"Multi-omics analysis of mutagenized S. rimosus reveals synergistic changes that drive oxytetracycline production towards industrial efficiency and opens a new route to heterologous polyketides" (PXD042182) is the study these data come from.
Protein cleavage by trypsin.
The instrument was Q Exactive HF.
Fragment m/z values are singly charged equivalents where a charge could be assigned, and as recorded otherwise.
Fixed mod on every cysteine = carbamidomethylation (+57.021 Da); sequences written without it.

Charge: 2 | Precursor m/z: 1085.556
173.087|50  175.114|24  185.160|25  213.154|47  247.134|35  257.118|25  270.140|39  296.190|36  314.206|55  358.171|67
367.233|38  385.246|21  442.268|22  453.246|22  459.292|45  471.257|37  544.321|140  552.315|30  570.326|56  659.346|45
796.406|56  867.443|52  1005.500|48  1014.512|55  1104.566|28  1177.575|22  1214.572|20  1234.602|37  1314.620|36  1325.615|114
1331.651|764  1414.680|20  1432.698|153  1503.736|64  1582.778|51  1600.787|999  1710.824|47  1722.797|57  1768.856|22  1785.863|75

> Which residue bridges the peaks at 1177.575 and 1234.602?
Measured gap 57.027 versus residue mass 57.021: a match to glycine (G).

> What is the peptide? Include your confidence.
LVTAGQPATPGYFAHDAALNR
Confidence: 0.99
Not ruled out: n/a

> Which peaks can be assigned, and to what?
b3 (314.21), TAGQ internal (358.17), b4-H2O (367.23), b4 (385.25), b5 (442.27), y5 (544.32), b6-H2O (552.32), b6 (570.33), y6 (659.35), y7 (796.41), y8 (867.44), y9 (1014.51), y10 (1177.58), y11 (1234.60), y12-NH3 (1314.62), y12 (1331.65), y13-H2O (1414.68), y13 (1432.70), y14 (1503.74), y15-H2O (1582.78), y15 (1600.79), y16-H2O (1710.82), b18 (1768.86), y17 (1785.86)

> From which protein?
Beta-lactamase hydrolase-like protein (blh, A0ABY3Z540), residues 247 to 267.

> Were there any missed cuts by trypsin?
Zero.

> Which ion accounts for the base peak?
You are looking at y15 at m/z 1600.787, which corresponds to the last 15 residues (PATPGYFAHDAALNR), charge 1+.

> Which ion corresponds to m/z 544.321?
The signal at m/z 544.321 corresponds to y5, namely the last 5 residues (AALNR), charge 1+.